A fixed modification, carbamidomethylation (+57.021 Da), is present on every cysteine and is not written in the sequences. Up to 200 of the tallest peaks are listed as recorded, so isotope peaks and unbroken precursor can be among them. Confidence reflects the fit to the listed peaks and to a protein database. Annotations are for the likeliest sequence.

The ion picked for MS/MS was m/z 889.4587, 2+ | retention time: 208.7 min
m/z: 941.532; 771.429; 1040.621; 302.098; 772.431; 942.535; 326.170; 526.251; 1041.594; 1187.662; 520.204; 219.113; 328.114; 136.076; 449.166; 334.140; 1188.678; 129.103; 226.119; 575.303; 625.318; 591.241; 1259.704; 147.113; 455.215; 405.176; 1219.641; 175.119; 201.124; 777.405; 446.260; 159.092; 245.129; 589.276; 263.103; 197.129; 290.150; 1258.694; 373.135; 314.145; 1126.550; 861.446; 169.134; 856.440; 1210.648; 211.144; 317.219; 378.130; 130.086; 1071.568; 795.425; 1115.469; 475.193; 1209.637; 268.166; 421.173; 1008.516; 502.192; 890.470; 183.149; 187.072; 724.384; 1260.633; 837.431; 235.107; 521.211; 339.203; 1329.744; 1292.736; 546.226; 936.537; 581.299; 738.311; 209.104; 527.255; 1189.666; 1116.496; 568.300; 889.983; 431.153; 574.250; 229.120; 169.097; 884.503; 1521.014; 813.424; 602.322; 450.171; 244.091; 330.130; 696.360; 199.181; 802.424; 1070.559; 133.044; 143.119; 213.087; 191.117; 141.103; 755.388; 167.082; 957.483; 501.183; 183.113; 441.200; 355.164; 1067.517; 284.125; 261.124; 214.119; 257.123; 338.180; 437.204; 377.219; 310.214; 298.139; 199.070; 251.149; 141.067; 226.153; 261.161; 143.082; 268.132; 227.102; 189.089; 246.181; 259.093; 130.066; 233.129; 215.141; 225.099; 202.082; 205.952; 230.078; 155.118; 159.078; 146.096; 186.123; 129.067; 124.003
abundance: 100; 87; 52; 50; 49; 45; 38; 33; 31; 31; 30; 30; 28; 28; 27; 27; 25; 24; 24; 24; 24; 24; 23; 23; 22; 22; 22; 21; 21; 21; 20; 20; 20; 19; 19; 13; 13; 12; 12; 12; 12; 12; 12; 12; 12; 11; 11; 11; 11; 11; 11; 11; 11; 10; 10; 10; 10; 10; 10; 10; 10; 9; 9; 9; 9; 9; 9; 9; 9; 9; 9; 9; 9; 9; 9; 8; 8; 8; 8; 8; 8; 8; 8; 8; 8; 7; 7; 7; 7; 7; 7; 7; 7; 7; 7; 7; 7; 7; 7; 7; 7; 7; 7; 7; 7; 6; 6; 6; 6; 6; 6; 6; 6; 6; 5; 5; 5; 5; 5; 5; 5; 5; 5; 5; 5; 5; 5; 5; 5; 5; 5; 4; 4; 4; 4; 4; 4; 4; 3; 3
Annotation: 147.113 y1, 246.181 y2, 317.219 y3, 446.260 y4, 575.303 y5, 771.429 y7, 884.503 y8, 941.532 y9, 1187.662 y11, 1258.694 y12, 1329.744 y13, 187.072 b2, 302.098 b3, 449.166 b4, 520.204 b5, 591.241 b6, 738.311 b7, 129.103 y1-H2O, 130.086 y1-NH3, 431.153 b4-H2O, 502.192 b5-H2O, 159.078 a2, 421.173 a4, 268.166 GLP internal, 290.150 FAA internal, 310.214 LPV internal, 326.170 PVE internal, 330.130 EEA internal, 334.140 DFA internal, 378.130 DDF internal, 405.176 DFAA internal, 455.215 PVEE internal, 526.251 PVEEA internal, 625.318 PVEEAV internal, 450.171 b4 isotope, 521.211 b5 isotope, 527.255 PVEEA internal isotope, 772.431 y7 isotope, 942.535 y9 isotope
Proposed peptide: ADDFAAFVGLPVEEAVK
Match confidence: confident, 99%
Mods: none
Elemental formula: C82H124N18O26
Calculated monoisotopic mass: 1776.8934 Da
Explained intensity: 46%
Organism: Homo sapiens
Measured neutral mass: 1776.903 Da
Stretches of unproven order: A1-D2, P11-V12

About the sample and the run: Biological source: Homo sapiens. Recorded for this sample: material: colon mucosa biopsy (sigmoid); clinical group: ulcerative colitis (non-inflamed tissue); method: nanoLC C18, Q Exactive Plus, positive DDA, label-free. Fragmentation used: HCD.